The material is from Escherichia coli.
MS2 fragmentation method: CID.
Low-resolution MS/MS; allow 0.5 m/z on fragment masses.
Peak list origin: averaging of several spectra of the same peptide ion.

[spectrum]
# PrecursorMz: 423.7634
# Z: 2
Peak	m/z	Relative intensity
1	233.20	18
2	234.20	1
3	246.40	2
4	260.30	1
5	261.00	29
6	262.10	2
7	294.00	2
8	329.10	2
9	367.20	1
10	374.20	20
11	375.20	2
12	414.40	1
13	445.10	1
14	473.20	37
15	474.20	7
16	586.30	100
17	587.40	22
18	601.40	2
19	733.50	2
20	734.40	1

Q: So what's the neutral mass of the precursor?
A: It comes to 845.512 Da, via (m/z − 1.00728) × 2.

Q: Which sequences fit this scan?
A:
#1 LFIVQAR (confidence 0.98)

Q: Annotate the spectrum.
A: {"a_2": 233.20, "b_2": 261.00, "y_5^2": 294.00, "y_3 or b_3": 374.20, "y_4": 473.20, "y_4 13C": 474.20, "y_5": 586.30, "y_5 13C": 587.40, "b_5": 601.40, "y_6": 733.50, "y_6 13C": 734.40}

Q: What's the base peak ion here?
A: Peak m/z 586.30 -> y_5: the last 5 residues (IVQAR), charge 1+.

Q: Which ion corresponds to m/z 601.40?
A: The peak at m/z 601.40 is assigned to b_5, which represents the first 5 residues (LFIVQ), charge 1+.